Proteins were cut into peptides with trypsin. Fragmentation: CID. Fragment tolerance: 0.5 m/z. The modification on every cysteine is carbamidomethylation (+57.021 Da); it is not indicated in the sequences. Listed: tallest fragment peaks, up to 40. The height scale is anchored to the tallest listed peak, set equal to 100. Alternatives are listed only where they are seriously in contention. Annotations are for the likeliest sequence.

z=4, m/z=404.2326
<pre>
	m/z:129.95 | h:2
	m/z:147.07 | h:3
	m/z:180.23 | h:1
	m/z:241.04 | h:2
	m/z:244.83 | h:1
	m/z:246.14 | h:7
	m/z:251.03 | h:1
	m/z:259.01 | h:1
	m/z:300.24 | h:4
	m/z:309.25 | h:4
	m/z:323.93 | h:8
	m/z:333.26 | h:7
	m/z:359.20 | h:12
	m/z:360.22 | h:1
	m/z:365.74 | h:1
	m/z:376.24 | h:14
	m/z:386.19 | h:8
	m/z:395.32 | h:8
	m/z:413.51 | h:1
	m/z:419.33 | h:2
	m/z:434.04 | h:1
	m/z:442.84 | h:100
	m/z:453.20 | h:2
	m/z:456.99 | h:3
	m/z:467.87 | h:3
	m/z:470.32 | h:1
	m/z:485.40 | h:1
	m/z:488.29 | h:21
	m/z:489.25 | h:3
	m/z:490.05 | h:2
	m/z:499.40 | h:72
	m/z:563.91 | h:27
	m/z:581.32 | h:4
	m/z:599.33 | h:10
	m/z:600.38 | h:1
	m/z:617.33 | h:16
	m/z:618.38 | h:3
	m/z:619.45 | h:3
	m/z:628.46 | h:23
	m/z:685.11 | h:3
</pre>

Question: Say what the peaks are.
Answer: y1 = 147.07, y2 = 246.14, y3 = 359.20, y4 = 488.29, y5 = 617.33, y5 2+ = 309.25, b6 2+ = 386.19, b7 2+ = 442.84, b8 2+ = 499.40, b9 2+ = 563.91, b9 3+ = 376.24, b10 2+ = 628.46, b11 2+ = 685.11, y1-NH3 = 129.95, y5-H2O = 599.33, y3 M+1 = 360.22, y4 M+1 = 489.25, y5-H2O M+1 = 600.38, y5 M+1 = 618.38

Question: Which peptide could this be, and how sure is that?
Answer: KLERDELIEELVK 0.99